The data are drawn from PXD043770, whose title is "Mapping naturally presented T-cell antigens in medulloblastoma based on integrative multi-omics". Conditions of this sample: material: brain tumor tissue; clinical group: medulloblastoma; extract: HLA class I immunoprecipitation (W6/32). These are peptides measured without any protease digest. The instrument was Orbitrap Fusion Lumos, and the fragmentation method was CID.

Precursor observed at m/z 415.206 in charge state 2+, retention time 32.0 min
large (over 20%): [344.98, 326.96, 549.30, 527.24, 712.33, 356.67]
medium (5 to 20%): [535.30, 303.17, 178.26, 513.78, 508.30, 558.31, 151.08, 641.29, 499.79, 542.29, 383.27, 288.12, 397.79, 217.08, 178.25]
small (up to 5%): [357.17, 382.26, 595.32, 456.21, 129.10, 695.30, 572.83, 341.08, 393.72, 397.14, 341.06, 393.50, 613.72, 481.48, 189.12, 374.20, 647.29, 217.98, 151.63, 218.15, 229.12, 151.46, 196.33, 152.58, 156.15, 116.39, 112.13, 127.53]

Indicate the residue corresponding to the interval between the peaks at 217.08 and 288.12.
The gap equals 71.04 and corresponds to alanine (A), which has a residue mass of 71.04.

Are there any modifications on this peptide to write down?
None to report.

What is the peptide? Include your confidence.
- SEAPAANAV, high, 99%

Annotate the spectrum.
527.24 [b6], 712.33 [b8], 303.17 [y3], 641.29 [b7], 542.29 [y6], 288.12 [b3], 217.08 [b2], 357.17 [y4-NH3], 456.21 [b5], 695.30 [b8-NH3], 189.12 [y2], 374.20 [y4]

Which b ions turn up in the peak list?
b2, b3, b5, b6, b7 and b8.

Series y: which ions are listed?
y2, y3, y4 and y6.

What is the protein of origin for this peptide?
PDZ domain-containing protein 2 (PDZD2, O15018), residues 1898 to 1906.

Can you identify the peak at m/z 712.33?
Identity of m/z 712.33: b8 - the first 8 residues (SEAPAANA), charge 1+.